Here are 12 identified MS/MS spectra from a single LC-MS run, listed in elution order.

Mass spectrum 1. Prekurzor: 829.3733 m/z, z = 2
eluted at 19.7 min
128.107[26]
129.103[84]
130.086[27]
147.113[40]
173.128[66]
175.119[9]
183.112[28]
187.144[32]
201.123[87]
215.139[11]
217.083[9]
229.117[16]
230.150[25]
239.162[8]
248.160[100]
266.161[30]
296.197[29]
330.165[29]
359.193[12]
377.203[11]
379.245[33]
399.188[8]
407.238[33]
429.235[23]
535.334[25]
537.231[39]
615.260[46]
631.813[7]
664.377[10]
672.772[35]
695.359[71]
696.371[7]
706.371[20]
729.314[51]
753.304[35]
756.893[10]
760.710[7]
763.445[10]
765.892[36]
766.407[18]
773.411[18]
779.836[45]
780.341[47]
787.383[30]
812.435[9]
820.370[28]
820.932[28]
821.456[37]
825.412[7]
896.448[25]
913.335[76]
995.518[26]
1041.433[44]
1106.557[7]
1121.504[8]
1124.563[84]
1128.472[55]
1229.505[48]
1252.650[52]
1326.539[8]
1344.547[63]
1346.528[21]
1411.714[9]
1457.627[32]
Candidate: VTIDTSKC(+57.02)SEC(+57.02)ETK (99%)
Formula: C65H112N18O28S2; Calculated mass: 1656.7335 Da; Precursor error: -0.9 ppm; Measured neutral mass: 1656.732 Da
Matched peaks: 147.113 (y1), 248.160 (y2), 377.203 (y3), 537.231 (y4), 753.304 (y6), 913.335 (y7), 1041.433 (y8), 1128.472 (y9), 1229.505 (y10), 615.260 (y10++), 1344.547 (y11), 672.772 (y11++), 1457.627 (y12), 729.314 (y12++), 779.836 (y13++), 201.123 (b2), 429.235 (b4), 1121.504 (b10), 129.103 (y1-H2O), 130.086 (y1-NH3), 230.150 (y2-H2O), 359.193 (y3-H2O), 1326.539 (y11-H2O), 183.112 (b2-H2O), 296.197 (b3-H2O), 173.128 (a2), 820.370 (precursor-H2O++), 187.144 (int. TI-CO), 215.139 (int. TI), 217.083 (int. DT), 229.117 (int. ID), 330.165 (int. TID), 780.341 (y13++ isotope)
Probably co-isolated: LGVHKEVAERYETK (2+, m/z 829.95): 407.238 (b4), 535.334 (b5), 664.377 (b6), 696.371 (y5), 763.445 (b7), 825.412 (y6), 896.448 (y7), 995.518 (y8), 1124.563 (y9), 1252.650 (y10)

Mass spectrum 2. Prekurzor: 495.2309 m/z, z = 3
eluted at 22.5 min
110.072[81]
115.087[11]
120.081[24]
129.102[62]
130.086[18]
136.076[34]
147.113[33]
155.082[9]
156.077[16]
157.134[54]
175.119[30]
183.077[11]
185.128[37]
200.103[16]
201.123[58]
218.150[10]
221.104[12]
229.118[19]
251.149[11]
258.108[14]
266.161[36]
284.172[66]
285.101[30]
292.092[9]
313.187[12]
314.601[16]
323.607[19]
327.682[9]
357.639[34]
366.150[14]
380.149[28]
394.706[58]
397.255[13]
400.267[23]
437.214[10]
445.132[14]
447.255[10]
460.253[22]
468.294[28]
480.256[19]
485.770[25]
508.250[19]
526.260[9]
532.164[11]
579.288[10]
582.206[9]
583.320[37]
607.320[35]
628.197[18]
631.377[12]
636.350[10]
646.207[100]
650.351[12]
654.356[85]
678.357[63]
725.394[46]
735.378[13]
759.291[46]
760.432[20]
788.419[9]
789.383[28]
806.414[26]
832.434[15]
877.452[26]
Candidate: M(+15.99)HC(+57.02)SNLAADALHK (99%)
Formula: C60H98N20O20S2; Calculated mass: 1482.6708 Da; Precursor error: +0.1 ppm; Measured neutral mass: 1482.671 Da
Matched peaks: 147.113 (y1), 284.172 (y2), 397.255 (y3), 468.294 (y4), 583.320 (y5), 654.356 (y6), 327.682 (y6++), 725.394 (y7), 285.101 (b2), 445.132 (b3), 532.164 (b4), 646.207 (b5), 323.607 (b5++), 759.291 (b6), 380.149 (b6++), 129.102 (y1-H2O), 130.086 (y1-NH3), 266.161 (y2-H2O), 636.350 (y6-H2O), 221.104 (b2-CH4SO), 582.206 (b5-CH4SO), 628.197 (b5-H2O), 314.601 (b5-H2O++), 157.134 (int. LA-CO), 185.128 (int. LA), 251.149 (int. LH), 258.108 (int. AAD), 437.214 (int. DALH), 110.072 (immonium H)

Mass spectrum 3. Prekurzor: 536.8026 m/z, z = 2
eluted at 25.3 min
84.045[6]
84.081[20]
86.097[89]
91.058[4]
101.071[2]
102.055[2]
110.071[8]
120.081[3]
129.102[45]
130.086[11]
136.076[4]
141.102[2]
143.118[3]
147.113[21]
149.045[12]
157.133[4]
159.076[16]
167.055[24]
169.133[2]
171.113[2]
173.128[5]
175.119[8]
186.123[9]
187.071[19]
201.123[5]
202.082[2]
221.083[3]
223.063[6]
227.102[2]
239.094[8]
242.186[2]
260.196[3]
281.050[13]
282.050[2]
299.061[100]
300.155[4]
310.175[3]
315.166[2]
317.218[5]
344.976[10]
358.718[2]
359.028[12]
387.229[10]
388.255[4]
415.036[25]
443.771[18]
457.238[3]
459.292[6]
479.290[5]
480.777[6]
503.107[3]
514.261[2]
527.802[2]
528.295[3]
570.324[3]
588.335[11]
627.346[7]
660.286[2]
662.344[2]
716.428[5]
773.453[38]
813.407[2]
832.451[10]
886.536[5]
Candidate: DAIGKEAAGLK (99%)
Formula: C46H81N13O16; Calculated mass: 1071.5924 Da; Precursor error: -1.7 ppm; Protein match: Pyruvate:ferredoxin oxidoreductase (Moth_0064, Q2RMD6); Measured neutral mass: 1071.591 Da
Matched peaks: 147.113 (y1), 260.196 (y2), 317.218 (y3), 388.255 (y4), 459.292 (y5), 588.335 (y6), 716.428 (y7), 358.718 (y7++), 773.453 (y8), 387.229 (y8++), 886.536 (y9), 443.771 (y9++), 479.290 (y10++), 187.071 (b2), 300.155 (b3), 813.407 (b9), 129.102 (y1-H2O), 130.086 (y1-NH3), 242.186 (y2-H2O), 570.324 (y6-H2O), 159.076 (a2), 527.802 (precursor-H2O++), 528.295 (precursor-NH3++), 143.118 (int. IG-CO), 171.113 (int. IG), 186.123 (int. GK), 315.166 (int. GKE), 84.045 (immonium E-H2O), 84.081 (immonium K-NH3), 86.097 (immonium L/I), 102.055 (immonium E)

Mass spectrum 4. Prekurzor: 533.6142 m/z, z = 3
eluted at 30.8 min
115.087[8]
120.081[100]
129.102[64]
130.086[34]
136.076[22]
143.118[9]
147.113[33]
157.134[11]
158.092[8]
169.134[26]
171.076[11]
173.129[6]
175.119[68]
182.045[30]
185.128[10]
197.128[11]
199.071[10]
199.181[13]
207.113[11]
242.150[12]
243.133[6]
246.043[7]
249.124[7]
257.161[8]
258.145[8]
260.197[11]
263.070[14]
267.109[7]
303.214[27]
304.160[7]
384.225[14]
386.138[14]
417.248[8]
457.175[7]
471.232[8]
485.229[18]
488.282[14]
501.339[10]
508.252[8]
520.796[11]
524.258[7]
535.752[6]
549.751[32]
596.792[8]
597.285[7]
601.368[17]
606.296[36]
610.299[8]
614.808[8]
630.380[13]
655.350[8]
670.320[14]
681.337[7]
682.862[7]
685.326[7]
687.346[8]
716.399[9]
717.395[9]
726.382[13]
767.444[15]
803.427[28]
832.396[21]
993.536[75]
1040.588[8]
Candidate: FSTRNPEHELQIK (99%)
Formula: C70H111N21O22; Calculated mass: 1597.8213 Da; Precursor error: -0.3 ppm; Measured neutral mass: 1597.821 Da
Matched peaks: 147.113 (y1), 260.197 (y2), 501.339 (y4), 630.380 (y5), 767.444 (y6), 384.225 (y6++), 993.536 (y8), 682.862 (y11++), 726.382 (y12++), 606.296 (b5), 832.396 (b7), 485.229 (b8++), 549.751 (b9++), 670.320 (b11++), 129.102 (y1-H2O), 130.086 (y1-NH3), 597.285 (b10-H2O++), 207.113 (a2), 242.150 (int. LQ), 243.133 (int. EL), 267.109 (int. EH), 508.252 (int. HELQ), 120.081 (immonium F)

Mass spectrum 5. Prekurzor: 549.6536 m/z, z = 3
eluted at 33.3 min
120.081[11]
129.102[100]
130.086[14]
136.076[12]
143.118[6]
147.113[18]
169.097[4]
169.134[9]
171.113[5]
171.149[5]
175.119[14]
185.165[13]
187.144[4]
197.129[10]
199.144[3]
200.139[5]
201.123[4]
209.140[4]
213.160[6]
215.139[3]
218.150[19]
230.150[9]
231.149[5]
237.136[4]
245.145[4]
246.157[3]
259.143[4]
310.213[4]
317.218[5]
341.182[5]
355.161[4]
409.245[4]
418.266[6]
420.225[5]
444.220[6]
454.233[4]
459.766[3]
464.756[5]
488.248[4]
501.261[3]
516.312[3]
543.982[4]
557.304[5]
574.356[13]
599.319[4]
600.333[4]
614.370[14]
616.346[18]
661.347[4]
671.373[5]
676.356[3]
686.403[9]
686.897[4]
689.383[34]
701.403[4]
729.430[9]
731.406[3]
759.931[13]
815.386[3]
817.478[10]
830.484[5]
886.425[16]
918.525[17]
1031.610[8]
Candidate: KFGSPVITKDGVTVAK (99%)
Formula: C75H127N19O22; Calculated mass: 1645.9403 Da; Precursor error: -0.8 ppm; Measured neutral mass: 1645.939 Da
Matched peaks: 147.113 (y1), 218.150 (y2), 317.218 (y3), 418.266 (y4), 574.356 (y6), 689.383 (y7), 817.478 (y8), 409.245 (y8++), 918.525 (y9), 459.766 (y9++), 1031.610 (y10), 516.312 (y10++), 614.370 (y12++), 759.931 (y15++), 420.225 (b4), 259.143 (b5++), 616.346 (b6), 729.430 (b7), 830.484 (b8), 129.102 (y1-H2O), 130.086 (y1-NH3), 200.139 (y2-H2O), 201.123 (y2-NH3), 671.373 (y7-H2O), 599.319 (b6-NH3), 557.304 (b11-NH3++), 543.982 (precursor-NH3+++), 143.118 (int. VA-CO), 169.134 (int. PV-CO), 171.113 (int. VA), 185.165 (int. VI-CO), 187.144 (int. IT-CO), 197.129 (int. PV), 213.160 (int. VI), 215.139 (int. IT), 230.150 (int. TK), 310.213 (int. PVI), 341.182 (int. GSPV), 120.081 (immonium F)

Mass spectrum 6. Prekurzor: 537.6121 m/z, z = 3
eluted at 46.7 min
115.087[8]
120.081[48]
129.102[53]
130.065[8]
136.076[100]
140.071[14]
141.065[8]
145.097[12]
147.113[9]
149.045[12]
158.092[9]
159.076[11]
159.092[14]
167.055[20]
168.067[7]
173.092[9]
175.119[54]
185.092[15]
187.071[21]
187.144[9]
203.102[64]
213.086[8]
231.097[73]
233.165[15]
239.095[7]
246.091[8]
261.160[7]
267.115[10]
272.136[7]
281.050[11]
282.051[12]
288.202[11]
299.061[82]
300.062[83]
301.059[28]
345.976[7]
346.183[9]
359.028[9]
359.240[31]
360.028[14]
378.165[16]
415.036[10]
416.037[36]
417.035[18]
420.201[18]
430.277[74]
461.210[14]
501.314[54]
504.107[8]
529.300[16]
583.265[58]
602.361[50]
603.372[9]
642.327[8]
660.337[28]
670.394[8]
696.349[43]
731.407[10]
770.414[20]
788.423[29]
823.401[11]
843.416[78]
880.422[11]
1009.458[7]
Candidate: KTLGEMYGETAAAIR (99%)
Formula: C69H115N19O23S; Calculated mass: 1609.8134 Da; Precursor error: +0.7 ppm; Measured neutral mass: 1609.814 Da
Matched peaks: 175.119 (y1), 288.202 (y2), 359.240 (y3), 430.277 (y4), 501.314 (y5), 602.361 (y6), 731.407 (y7), 788.423 (y8), 529.300 (b5), 660.337 (b6), 823.401 (b7), 880.422 (b8), 1009.458 (b9), 158.092 (y1-NH3), 770.414 (y8-H2O), 642.327 (b6-H2O), 136.076 (immonium Y)

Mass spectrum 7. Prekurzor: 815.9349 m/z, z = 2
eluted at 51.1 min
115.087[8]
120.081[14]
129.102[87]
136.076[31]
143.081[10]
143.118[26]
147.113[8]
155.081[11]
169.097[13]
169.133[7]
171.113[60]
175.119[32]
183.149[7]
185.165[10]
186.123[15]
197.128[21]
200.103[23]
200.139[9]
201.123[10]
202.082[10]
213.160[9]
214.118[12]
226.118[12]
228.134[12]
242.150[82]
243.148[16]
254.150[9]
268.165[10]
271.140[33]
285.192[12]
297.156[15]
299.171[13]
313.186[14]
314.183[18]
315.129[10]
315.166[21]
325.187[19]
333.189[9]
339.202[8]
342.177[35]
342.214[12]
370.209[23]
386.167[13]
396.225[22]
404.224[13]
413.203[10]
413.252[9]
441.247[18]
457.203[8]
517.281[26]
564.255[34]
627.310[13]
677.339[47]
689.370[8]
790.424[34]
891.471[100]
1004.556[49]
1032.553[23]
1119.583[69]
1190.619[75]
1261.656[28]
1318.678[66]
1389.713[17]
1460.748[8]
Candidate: VAAAGAADITIIC(+57.02)AGTR (99%)
Formula: C68H119N21O23S; Calculated mass: 1629.8508 Da; Precursor error: +2.7 ppm; Measured neutral mass: 1629.855 Da
Matched peaks: 175.119 (y1), 333.189 (y3), 404.224 (y4), 564.255 (y5), 677.339 (y6), 790.424 (y7), 891.471 (y8), 1004.556 (y9), 1119.583 (y10), 1190.619 (y11), 1261.656 (y12), 1318.678 (y13), 1389.713 (y14), 1460.748 (y15), 171.113 (b2), 242.150 (b3), 313.186 (b4), 370.209 (b5), 441.247 (b6), 627.310 (b8), 143.118 (a2), 285.192 (a4), 342.214 (a5), 413.252 (a6), 115.087 (int. AA-CO), 143.081 (int. AA), 200.103 (int. AAG), 214.118 (int. AAA), 271.140 (int. AAAG), 315.129 (int. GAAD)

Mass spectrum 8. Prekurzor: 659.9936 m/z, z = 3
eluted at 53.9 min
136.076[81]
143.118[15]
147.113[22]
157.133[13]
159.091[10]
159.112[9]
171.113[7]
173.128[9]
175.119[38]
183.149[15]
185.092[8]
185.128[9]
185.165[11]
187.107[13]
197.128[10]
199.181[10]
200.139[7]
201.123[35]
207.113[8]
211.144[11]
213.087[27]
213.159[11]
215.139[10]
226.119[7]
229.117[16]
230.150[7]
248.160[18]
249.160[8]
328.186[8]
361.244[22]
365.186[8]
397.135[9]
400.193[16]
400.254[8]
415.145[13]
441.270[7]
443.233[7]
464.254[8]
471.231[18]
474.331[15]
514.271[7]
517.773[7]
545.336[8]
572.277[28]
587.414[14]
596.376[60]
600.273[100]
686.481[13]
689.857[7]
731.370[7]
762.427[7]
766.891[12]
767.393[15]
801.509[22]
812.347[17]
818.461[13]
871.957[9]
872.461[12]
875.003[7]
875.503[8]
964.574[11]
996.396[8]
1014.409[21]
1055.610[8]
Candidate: ARGDAEPDSDYDVLILTK (90%)
Formula: C85H136N22O32; Calculated mass: 1976.9691 Da; Precursor error: -5.1 ppm; Protein match: Nucleotidyltransferase domain protein (Maut_01680, A0A1D7XB33); Measured neutral mass: 1976.959 Da
Matched peaks: 147.113 (y1), 248.160 (y2), 361.244 (y3), 474.331 (y4), 587.414 (y5), 686.481 (y6), 801.509 (y7), 964.574 (y8), 689.857 (y12++), 400.193 (b4), 471.231 (b5), 600.273 (b6), 812.347 (b8), 1014.409 (b10), 230.150 (y2-H2O), 996.396 (b10-H2O), 443.233 (a5), 572.277 (a6), 185.092 (int. PD-CO), 185.165 (int. VL-CO), 197.128 (int. LT-H2O), 213.087 (int. PD), 213.159 (int. VL), 215.139 (int. LT), 328.186 (int. DVL), 415.145 (int. PDSD), 441.270 (int. DVLI), 136.076 (immonium Y)

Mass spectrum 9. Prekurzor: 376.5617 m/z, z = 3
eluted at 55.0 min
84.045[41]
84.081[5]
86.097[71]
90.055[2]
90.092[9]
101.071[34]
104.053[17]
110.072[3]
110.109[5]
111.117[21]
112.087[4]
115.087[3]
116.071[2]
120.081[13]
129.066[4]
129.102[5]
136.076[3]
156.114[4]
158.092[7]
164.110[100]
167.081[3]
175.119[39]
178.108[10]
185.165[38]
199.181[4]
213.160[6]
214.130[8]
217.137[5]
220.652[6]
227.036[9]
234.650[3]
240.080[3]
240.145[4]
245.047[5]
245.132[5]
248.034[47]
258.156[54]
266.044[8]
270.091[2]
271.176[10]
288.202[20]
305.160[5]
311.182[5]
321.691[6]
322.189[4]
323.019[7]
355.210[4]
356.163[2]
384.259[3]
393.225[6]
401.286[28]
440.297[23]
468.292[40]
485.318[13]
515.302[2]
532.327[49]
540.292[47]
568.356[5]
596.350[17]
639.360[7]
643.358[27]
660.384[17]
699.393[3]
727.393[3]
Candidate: RTPLQMLLR (99%)
Formula: C49H90N16O12S; Calculated mass: 1126.6645 Da; Precursor error: -1.1 ppm; Measured neutral mass: 1126.663 Da
Matched peaks: 175.119 (y1), 288.202 (y2), 401.286 (y3), 532.327 (y4), 660.384 (y5), 258.156 (b2), 355.210 (b3), 178.108 (b3++), 468.292 (b4), 234.650 (b4++), 596.350 (b5), 727.393 (b6), 158.092 (y1-NH3), 271.176 (y2-NH3), 384.259 (y3-NH3), 515.302 (y4-NH3), 643.358 (y5-NH3), 240.145 (b2-H2O), 440.297 (a4), 568.356 (a5), 699.393 (a6), 217.137 (int. ML-CO), 245.132 (int. ML), 84.045 (immonium Q-NH3), 86.097 (immonium L/I), 101.071 (immonium Q), 104.053 (immonium M), 112.087 (immonium R-NH3)

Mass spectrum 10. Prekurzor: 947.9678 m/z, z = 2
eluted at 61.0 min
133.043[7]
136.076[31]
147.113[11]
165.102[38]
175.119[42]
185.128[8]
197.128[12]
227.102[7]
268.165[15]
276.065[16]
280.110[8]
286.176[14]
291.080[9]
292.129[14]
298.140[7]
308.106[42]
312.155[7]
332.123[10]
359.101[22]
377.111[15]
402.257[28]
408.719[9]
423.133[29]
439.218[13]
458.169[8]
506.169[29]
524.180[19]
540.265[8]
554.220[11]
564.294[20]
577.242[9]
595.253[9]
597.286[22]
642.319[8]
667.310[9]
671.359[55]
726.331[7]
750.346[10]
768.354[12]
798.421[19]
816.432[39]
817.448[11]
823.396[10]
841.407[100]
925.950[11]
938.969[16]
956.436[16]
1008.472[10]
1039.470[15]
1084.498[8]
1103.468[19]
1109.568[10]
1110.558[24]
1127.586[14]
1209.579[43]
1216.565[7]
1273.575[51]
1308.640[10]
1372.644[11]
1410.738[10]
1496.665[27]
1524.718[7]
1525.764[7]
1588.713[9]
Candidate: AGYFDLTPVDLGEDARR (90%)
Formula: C83H127N23O28; Calculated mass: 1893.9221 Da; Precursor error: -0.6 ppm; Measured neutral mass: 1893.921 Da
Matched peaks: 175.119 (y1), 402.257 (y3), 816.432 (y7), 1127.586 (y10), 564.294 (y10++), 671.359 (y12++), 292.129 (b3), 554.220 (b5), 667.310 (b6), 768.354 (b7), 798.421 (y7-H2O), 1109.568 (y10-H2O), 1110.558 (y10-NH3), 750.346 (b7-H2O), 938.969 (precursor-H2O++), 312.155 (int. PVD), 136.076 (immonium Y)
Probably co-isolated: FC(+57.02)DTVGIM(+15.99)DPFGTYEK (2+, m/z 948.42): 147.113 (y1), 308.106 (b2), 423.133 (b3), 439.218 (y3), 524.180 (b4), 540.265 (y4), 597.286 (y5), 841.407 (y7), 956.436 (y8), 1103.468 (y9), 1273.575 (y11), 1372.644 (y12), 1588.713 (y14)

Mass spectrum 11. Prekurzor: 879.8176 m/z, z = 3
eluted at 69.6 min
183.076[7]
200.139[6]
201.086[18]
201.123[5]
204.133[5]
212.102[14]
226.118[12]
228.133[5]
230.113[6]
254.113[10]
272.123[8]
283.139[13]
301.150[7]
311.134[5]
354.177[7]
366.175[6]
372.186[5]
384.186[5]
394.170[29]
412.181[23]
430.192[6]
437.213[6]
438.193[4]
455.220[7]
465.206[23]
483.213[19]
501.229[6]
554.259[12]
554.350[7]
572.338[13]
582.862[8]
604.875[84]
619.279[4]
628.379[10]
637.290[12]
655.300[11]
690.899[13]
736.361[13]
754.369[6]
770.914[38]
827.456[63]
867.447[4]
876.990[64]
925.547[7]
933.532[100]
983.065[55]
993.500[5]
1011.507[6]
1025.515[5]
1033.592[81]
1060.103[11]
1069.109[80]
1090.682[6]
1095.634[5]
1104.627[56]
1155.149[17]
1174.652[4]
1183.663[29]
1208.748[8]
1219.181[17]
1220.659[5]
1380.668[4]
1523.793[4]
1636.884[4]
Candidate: EAAGTAATVLVLC(+57.02)GDTPLLRPATLAR (99%)
Formula: C114H197N33O36S; Calculated mass: 2636.4320 Da; Precursor error: -0.4 ppm; Measured neutral mass: 2636.431 Da
Matched peaks: 628.379 (y6), 554.350 (y10++), 1208.748 (y11), 604.875 (y11++), 690.899 (y13++), 770.914 (y14++), 827.456 (y15++), 876.990 (y16++), 933.532 (y17++), 983.065 (y18++), 1033.592 (y19++), 1069.109 (y20++), 1104.627 (y21++), 1155.149 (y22++), 1183.663 (y23++), 1219.181 (y24++), 201.086 (b2), 272.123 (b3), 430.192 (b5), 501.229 (b6), 1523.793 (y14-NH3), 1636.884 (y15-NH3), 1060.103 (y20-H2O++), 1174.652 (y23-H2O++), 183.076 (b2-H2O), 254.113 (b3-H2O), 311.134 (b4-H2O), 412.181 (b5-H2O), 554.259 (b7-H2O), 655.300 (b8-H2O), 754.369 (b9-H2O), 867.447 (b10-H2O), 201.123 (int. TV), 212.102 (int. AGT-H2O), 230.113 (int. AGT), 301.150 (int. AAGT)

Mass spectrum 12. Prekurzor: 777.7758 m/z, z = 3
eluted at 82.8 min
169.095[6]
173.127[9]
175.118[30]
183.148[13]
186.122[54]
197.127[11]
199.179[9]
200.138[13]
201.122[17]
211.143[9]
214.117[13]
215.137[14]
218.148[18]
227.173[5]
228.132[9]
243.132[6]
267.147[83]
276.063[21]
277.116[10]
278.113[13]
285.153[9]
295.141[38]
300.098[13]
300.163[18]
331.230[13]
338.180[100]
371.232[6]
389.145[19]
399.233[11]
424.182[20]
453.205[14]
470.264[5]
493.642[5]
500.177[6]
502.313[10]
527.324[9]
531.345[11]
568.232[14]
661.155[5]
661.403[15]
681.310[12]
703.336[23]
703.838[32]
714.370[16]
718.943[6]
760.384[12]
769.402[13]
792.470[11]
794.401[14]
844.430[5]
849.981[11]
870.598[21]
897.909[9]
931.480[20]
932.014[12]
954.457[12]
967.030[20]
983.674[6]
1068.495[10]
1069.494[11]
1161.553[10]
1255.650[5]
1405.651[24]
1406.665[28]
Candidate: GKNVAYDFGTASHILLLSILAK (99%)
Formula: C108H175N27O30; Calculated mass: 2330.2998 Da; Precursor error: +2.5 ppm; Measured neutral mass: 2330.306 Da
Matched peaks: 218.148 (y2), 331.230 (y3), 531.345 (y5), 870.598 (y8), 983.674 (y9), 718.943 (y14++), 792.470 (y15++), 849.981 (y16++), 967.030 (y18++), 186.122 (b2), 300.163 (b3), 399.233 (b4), 470.264 (b5), 844.430 (b16++), 200.138 (y2-H2O), 201.122 (y2-NH3), 169.095 (b2-NH3), 285.153 (int. NVA)
Probably co-isolated: FFELC(+57.02)DLPFTEHLIDDYR (3+, m/z 777.37): 175.118 (y1), 295.141 (b2), 338.180 (y2), 424.182 (b3), 453.205 (y3), 568.232 (y4), 681.310 (y5), 1405.651 (y11)

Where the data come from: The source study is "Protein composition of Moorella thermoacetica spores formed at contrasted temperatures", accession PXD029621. Species sampled: Moorella thermoacetica ATCC 39073. Conditions of this sample: strain: ATCC 39073; material: spores; treatment: sporulation at 55 °C; medium: meat liver agar; extract: total spore protein extract. Protein digestion was performed with trypsin. The peptide ions were fragmented by HCD; the mass spectrometer was Exactive Plus.